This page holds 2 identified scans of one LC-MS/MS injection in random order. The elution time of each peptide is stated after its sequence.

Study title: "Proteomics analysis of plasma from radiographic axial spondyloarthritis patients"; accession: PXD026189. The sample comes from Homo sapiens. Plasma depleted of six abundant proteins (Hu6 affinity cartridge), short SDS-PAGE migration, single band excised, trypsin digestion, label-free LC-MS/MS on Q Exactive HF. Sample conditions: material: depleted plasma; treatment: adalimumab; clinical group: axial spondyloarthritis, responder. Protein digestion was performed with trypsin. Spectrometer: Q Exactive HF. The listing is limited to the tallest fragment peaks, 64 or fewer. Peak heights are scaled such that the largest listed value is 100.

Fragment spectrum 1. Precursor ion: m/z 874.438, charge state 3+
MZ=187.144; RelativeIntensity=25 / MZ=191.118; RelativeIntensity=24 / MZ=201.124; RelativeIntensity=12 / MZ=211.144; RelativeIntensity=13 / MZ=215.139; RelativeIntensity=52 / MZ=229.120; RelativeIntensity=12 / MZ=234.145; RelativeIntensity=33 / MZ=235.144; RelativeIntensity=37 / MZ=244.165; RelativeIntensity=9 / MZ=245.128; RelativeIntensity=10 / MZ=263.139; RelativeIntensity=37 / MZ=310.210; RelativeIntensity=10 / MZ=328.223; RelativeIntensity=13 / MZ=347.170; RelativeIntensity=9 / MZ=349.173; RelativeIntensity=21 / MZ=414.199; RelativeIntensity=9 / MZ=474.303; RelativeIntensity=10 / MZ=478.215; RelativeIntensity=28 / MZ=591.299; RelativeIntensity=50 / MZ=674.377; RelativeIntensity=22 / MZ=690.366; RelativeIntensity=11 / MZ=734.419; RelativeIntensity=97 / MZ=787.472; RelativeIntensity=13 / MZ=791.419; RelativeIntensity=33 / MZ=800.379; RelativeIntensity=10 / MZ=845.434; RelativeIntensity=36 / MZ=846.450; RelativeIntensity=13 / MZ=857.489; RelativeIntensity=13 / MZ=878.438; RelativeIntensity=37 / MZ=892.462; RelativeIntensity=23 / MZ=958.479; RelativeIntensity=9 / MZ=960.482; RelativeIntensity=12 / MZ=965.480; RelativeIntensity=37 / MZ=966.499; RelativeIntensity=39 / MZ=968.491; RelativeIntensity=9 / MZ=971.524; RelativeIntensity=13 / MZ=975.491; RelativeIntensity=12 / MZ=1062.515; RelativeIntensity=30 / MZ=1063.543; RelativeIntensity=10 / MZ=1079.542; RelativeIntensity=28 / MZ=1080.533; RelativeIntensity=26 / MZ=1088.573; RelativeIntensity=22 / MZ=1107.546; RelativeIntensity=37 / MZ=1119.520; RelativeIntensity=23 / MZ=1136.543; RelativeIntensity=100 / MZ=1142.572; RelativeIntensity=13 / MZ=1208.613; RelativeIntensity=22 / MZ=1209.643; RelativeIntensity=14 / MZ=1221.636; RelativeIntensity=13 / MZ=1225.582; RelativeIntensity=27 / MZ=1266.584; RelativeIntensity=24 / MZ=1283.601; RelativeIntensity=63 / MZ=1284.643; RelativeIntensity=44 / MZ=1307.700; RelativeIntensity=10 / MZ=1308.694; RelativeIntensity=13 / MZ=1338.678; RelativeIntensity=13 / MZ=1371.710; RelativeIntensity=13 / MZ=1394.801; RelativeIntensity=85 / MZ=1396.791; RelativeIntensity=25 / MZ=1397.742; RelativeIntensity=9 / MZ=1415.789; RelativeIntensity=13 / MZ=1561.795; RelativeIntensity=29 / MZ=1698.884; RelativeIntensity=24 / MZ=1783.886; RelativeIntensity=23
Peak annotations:
y11 1136.54
y12 1283.60
y5 591.30
b2 263.14
y9 965.48
a2 235.14
y7 791.42
y2 234.15
y4 478.22
b10 1225.58
y12-NH3 1266.58
y11-NH3 1119.52
y3 349.17
b11 1338.68
b7 787.47
TV internal 201.12
ID internal 229.12
y6 690.37
b2-H2O 245.13
Match: VYLQGLIDC(cam)YLFGNSSTVLEDSK, 0.90
RT (min): 89.0

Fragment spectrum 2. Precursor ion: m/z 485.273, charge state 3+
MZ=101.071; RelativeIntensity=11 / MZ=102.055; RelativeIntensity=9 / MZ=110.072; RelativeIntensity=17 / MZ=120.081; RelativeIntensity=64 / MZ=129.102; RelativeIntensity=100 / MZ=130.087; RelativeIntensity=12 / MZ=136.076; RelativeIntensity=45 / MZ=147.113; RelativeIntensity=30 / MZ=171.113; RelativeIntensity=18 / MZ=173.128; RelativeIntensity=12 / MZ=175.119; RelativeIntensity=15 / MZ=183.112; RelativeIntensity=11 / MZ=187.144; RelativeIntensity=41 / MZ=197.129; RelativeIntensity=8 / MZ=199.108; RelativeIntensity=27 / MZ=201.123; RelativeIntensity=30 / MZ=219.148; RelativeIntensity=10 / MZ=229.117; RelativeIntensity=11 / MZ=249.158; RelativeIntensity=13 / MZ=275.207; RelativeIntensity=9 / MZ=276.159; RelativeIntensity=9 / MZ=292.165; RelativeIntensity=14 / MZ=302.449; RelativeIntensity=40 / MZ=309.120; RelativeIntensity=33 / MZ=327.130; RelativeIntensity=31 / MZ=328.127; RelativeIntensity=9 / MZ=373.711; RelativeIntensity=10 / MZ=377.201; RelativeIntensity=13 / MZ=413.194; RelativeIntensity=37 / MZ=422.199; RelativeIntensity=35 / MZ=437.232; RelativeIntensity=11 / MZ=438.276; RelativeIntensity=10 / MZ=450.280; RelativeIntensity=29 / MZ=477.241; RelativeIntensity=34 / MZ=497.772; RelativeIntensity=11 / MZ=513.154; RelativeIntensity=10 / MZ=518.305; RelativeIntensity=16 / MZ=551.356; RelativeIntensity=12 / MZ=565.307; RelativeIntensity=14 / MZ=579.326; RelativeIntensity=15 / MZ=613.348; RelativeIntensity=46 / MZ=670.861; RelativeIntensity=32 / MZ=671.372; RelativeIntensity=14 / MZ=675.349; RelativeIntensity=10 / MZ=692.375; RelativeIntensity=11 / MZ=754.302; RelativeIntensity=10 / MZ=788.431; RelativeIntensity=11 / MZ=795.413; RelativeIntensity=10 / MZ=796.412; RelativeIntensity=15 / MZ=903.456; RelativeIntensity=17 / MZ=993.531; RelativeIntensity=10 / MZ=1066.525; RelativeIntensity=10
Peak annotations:
y1-H2O 129.10
imm F 120.08
y9²⁺ 613.35
imm Y 136.08
y10²⁺ 670.86
y1 147.11
a2 201.12
b7 903.46
y1-NH3 130.09
y4 551.36
b2 229.12
y2 275.21
imm E 102.06
Match: LDFREIQ(deam)IYKK, 0.95
RT (min): 52.6